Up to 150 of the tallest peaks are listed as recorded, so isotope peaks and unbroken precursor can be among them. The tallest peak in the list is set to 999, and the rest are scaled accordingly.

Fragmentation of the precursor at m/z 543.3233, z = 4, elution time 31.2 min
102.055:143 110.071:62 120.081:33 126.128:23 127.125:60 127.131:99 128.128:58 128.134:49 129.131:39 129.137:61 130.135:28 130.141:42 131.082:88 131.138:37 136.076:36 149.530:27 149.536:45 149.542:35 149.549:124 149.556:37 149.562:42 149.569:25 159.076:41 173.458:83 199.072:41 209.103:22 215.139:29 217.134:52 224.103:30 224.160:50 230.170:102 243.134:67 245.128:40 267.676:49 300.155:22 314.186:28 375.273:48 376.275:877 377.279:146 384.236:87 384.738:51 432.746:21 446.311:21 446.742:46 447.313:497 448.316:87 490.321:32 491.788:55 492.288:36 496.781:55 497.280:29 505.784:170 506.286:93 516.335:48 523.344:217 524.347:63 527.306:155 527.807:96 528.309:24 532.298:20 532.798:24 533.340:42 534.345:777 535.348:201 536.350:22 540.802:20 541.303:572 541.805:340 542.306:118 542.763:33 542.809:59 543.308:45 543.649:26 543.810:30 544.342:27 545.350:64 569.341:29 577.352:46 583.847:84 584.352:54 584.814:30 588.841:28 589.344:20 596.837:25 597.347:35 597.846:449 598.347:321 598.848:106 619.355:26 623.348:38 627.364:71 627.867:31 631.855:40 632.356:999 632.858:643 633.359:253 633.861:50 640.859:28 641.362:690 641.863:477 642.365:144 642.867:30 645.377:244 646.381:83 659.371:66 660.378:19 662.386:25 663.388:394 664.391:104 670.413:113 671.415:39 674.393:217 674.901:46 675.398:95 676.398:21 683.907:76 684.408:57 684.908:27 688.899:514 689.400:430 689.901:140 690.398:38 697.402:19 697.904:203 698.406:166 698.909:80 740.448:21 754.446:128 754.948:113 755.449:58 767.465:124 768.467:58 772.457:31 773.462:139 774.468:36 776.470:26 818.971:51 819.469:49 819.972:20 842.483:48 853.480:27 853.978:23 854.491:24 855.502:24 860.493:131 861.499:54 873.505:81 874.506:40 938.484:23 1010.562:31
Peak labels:
* 376.28 = y1
* 447.31 = y2
* 224.16 = y2++
* 534.35 = y3
* 267.68 = y3++
* 663.39 = y4
* 776.47 = y5
* 659.37 = b3
* 772.46 = b4
* 873.51 = b5
* 1010.56 = b6
* 505.78 = b6++
* 541.30 = b7++
* 597.85 = b8++
* 641.36 = b9++
* 697.90 = b10++
* 754.45 = b11++
* 818.97 = b12++
* 516.34 = y3-H2O
* 645.38 = y4-H2O
* 496.78 = b6-H2O++
* 532.30 = b7-H2O++
* 588.84 = b8-H2O++
* 632.36 = b9-H2O++
* 688.90 = b10-H2O++
* 853.48 = b13-H2O++
* 131.08 = SA-CO internal
* 159.08 = SA internal
* 209.10 = HA internal
* 215.14 = LT internal
* 243.13 = LE internal
* 102.06 = imm. E
* 110.07 = imm. H
* 230.17 = tag ion
* 126.13 = reporter
* 127.13 = reporter
* 127.13 = reporter
* 128.13 = reporter
* 128.13 = reporter
* 129.13 = reporter
* 129.14 = reporter
* 130.14 = reporter
* 130.14 = reporter
* 131.14 = reporter
* 377.28 = y1 M+1
* 448.32 = y2 M+1
* 497.28 = b6-H2O++ M+1
* 506.29 = b6++ M+1
* 532.80 = b7-H2O++ M+1
* 535.35 = y3 M+1
* 536.35 = y3 M+2
* 541.81 = b7++ M+1
* 542.31 = b7++ M+2
* 542.81 = b7++ M+3
* 589.34 = b8-H2O++ M+1
* 598.35 = b8++ M+1
* 598.85 = b8++ M+2
* 632.86 = b9-H2O++ M+1
* 633.36 = b9-H2O++ M+2
* 633.86 = b9-H2O++ M+3
* 641.86 = b9++ M+1
* 642.37 = b9++ M+2
* 642.87 = b9++ M+3
* 646.38 = y4-H2O M+1
* 660.38 = b3 M+1
* 664.39 = y4 M+1
* 689.40 = b10-H2O++ M+1
* 689.90 = b10-H2O++ M+2
* 690.40 = b10-H2O++ M+3
* 698.41 = b10++ M+1
* 698.91 = b10++ M+2
* 754.95 = b11++ M+1
* 755.45 = b11++ M+2
* 819.47 = b12++ M+1
* 819.97 = b12++ M+2
* 853.98 = b13-H2O++ M+1
* 874.51 = b5 M+1
Hits: {"WK[+229.1629]DLTHAISILESAK[+229.1629]": "99%"}
Mods: a TMT 6/10/11-plex tag on K2 and a TMT 6/10/11-plex tag on K15
Precursor mass error: +3.6 ppm
Intensity explained: 76%
Bonds covered: 12 of 14
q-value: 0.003
Observed mass: 2169.264 Da

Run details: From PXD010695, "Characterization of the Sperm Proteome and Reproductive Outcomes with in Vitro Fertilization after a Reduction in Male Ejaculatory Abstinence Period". Source species: Homo sapiens. The sample: material: sperm from semen; clinical group: normal. The proteins were cleaved with trypsin. Fragmentation was carried out by HCD, with Orbitrap Fusion as the instrument.